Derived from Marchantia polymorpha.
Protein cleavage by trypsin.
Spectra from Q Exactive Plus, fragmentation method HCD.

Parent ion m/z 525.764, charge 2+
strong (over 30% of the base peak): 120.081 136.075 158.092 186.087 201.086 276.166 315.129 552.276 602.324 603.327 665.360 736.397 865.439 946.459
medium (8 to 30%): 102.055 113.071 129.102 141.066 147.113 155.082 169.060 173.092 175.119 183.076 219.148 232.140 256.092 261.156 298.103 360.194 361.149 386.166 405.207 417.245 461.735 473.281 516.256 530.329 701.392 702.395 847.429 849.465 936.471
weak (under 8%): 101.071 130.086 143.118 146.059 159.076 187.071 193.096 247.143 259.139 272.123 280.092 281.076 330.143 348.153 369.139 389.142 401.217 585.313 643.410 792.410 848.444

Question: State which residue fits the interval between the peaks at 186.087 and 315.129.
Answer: The residue matching the gap of 129.042 is glutamate (E), residue mass 129.043.

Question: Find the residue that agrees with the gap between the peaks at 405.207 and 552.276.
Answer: The distance between the peaks is 147.069, which fits the residue mass of phenylalanine (F), 147.068.

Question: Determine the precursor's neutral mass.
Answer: 1049.513 Da, calculated as (m/z − 1.00728) × 2.

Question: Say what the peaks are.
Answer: y6+ at 736.40 | a2+ at 158.09 | y7+ at 865.44 | imm F at 120.08 | b2+ at 186.09 | y4+ at 552.28 | y5+ at 665.36 | y2+ at 276.17 | b3+ at 315.13 | imm E at 102.06 | y1+ at 175.12 | b2-NH3+ at 169.06 | y3+ at 405.21 | b3-NH3+ at 298.10 | y7-H2O+ at 847.43 | y8+ at 936.47 | b4+ at 386.17 | b4-NH3+ at 369.14 | y2-NH3+ at 259.14 | int(AEA) at 272.12

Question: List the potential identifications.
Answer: NAEALFETR, almost certain
Apparently also in the isolation window: EAFVELQGR, charge 2, m/z 524.78; its peaks: b2+ at 201.09 | y2+ at 232.14 | b3+ at 348.15 | y4+ at 473.28 | y5+ at 602.32 | y6+ at 701.39